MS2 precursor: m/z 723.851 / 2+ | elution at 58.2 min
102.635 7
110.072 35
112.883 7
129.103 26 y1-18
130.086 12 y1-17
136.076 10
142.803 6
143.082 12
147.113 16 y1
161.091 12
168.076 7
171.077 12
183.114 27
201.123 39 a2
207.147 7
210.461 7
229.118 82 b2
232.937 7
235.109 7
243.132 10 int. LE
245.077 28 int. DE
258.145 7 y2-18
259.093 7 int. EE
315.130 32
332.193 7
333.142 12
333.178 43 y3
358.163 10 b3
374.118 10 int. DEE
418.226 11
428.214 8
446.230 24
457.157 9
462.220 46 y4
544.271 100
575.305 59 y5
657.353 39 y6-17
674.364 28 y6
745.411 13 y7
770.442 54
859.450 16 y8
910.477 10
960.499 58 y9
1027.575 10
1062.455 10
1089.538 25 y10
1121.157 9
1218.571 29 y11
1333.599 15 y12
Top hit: IDEETNAVLEGEK - confident
Formula: C60H99N15O26
Calculated monoisotopic mass: 1445.6886 Da
Explained intensity: 57%
Species: Helicobacter pylori
Measured neutral mass: 1445.687 Da

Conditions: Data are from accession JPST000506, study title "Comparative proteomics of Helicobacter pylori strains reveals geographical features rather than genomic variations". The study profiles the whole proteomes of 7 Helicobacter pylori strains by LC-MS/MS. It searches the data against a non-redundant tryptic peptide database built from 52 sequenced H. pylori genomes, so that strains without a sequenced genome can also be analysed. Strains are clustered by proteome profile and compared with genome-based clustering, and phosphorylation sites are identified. Sample conditions: organism: Helicobacter pylori. Enzyme: trypsin.